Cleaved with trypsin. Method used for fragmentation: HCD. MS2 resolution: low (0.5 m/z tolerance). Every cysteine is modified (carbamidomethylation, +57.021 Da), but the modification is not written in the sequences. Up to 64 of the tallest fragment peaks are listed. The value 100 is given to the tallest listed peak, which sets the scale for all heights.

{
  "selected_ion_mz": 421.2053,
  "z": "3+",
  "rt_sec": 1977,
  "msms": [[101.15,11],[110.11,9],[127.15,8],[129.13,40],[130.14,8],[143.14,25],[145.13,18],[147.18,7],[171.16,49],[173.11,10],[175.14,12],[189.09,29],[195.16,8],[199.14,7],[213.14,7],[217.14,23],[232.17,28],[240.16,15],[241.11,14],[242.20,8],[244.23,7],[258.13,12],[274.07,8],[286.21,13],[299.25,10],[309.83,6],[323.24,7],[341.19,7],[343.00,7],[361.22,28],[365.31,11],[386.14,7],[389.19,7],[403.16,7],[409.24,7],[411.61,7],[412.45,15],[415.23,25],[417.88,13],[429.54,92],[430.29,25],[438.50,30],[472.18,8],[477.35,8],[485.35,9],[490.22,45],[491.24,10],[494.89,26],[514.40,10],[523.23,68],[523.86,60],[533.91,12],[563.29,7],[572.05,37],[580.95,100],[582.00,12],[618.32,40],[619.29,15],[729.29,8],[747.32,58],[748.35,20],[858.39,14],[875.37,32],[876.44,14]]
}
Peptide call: TDGLQEKEEGR
Confidence: firm, 99%
Modifications: none; Formula: C50H84N16O22; Mass error: -0.4 ppm; Intensity explained: 52%; Bonds covered: 10 of 10; Residues whose order the peaks leave open: none
Peak labels:
175.14  y1
232.17  y2
361.22  y3
490.22  y4
618.32  y5
309.83  y5^2
747.32  y6
875.37  y7
438.50  y7^2
494.89  y8^2
523.23  y9^2
580.95  y10^2
217.14  b2
274.07  b3
258.13  b5^2
472.18  y4-18
365.31  y6-18^2
858.39  y7-17
514.40  y9-18^2
199.14  b2-18
189.09  a2
415.23  prec-18^3
491.24  y4 M+1
619.29  y5 M+1
748.35  y6 M+1
876.44  y7 M+1